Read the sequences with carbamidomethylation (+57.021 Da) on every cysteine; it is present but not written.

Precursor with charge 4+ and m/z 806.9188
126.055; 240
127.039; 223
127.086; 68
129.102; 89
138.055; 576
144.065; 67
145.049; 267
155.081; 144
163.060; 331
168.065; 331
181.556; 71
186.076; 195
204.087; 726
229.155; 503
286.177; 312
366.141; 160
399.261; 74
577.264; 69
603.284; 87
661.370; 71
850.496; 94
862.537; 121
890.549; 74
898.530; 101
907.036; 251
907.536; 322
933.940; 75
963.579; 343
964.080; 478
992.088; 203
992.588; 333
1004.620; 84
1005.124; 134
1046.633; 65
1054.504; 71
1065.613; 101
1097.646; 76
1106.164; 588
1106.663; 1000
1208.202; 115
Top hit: not identified
Neutral mass: 3223.646 Da

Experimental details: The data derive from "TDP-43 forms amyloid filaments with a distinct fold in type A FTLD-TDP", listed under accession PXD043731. Sample: Homo sapiens. Digest: chymotrypsin. Fragment spectra were generated by HCD and measured on Orbitrap Eclipse.